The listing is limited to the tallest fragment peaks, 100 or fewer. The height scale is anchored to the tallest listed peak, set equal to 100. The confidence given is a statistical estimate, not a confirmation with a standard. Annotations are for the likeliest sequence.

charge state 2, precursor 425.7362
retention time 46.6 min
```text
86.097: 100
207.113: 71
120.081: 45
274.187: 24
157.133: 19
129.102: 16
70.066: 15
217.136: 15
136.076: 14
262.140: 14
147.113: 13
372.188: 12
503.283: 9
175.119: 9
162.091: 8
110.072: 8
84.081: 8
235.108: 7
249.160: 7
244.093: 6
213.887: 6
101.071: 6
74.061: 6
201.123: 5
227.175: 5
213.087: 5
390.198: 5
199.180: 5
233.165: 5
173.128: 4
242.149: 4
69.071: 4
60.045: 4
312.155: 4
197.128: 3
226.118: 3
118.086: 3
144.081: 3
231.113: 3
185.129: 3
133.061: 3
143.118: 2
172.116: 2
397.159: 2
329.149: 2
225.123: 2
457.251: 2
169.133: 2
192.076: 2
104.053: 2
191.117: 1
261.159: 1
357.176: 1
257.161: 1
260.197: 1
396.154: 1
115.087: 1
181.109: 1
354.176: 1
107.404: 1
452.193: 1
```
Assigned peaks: y1+ +K 147.11; y2+ +D 262.14; y3+ +Q 390.20; y4+ +L 503.28; b2+ +SF 235.11; y1-H2O+ 129.10; y3-H2O+ 372.19; a1+ 60.05; a2+ 207.11; internal IL-CO 199.18; internal IL 227.18; internal FI-CO 233.17; internal LQ 242.15; internal QD 244.09; internal FI 261.16; internal LQD 357.18; imm. K-NH3 84.08; imm. L/I 86.10; imm. Q 101.07; imm. F 120.08
Candidate sequences:
  SFILQDK (prob. 95%)
Mods: none; Chemical formula: C39H63N9O12; Error: -2.1 ppm; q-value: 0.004; From protein: Prefoldin subunit 1 (PFD1, P46988); Protein positions: 58-64; Neutral mass: 849.458 Da

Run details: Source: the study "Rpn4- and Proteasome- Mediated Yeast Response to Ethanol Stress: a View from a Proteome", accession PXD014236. Biological source: Saccharomyces cerevisiae. Conditions of this sample: medium: YPD. Peptides were produced with trypsin as the protease. Note that the instrument was Q Exactive HF.